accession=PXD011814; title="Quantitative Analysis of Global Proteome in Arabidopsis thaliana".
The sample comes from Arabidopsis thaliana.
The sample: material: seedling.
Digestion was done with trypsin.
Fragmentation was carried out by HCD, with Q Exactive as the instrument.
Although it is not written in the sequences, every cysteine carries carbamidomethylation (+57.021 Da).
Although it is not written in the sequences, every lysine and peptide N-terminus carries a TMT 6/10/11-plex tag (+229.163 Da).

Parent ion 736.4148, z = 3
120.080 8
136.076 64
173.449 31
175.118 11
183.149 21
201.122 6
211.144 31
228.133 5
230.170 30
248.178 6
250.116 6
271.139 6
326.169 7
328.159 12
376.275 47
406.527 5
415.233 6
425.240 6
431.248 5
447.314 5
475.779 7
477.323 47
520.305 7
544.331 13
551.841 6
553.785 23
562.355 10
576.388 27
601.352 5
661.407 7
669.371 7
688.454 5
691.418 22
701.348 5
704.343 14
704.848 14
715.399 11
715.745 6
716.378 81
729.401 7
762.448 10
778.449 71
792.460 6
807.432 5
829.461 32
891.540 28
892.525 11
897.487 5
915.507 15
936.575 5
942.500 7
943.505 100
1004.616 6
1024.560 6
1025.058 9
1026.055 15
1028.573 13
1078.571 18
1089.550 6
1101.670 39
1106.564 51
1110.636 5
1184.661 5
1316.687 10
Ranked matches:
1. SGGLGDLNYPLISDVTK (0.99)
Molecular formula: C93[13C]8H165N21[15N]2O31
Theoretical neutral mass: 2206.2251 Da
Backbone bonds with an ion: 14 of 16
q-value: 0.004
Precursor neutral mass: 2206.223 Da
Order not shown by the fragments: S1-G3
Ion assignments: 376.28 -> y1, 477.32 -> y2, 576.39 -> y3, 691.42 -> y4, 778.45 -> y5, 891.54 -> y6, 1004.62 -> y7, 1101.67 -> y8, 431.25 -> b3, 544.33 -> b4, 601.35 -> b5, 716.38 -> b6, 829.46 -> b7, 943.51 -> b8, 1106.56 -> b9, 1316.69 -> b11, 1089.55 -> b9-NH3, 915.51 -> a8, 1078.57 -> a9, 183.15 -> internal PL-CO, 201.12 -> internal IS, 211.14 -> internal PL, 228.13 -> internal LN, 136.08 -> immonium Y, 230.17 -> intact tag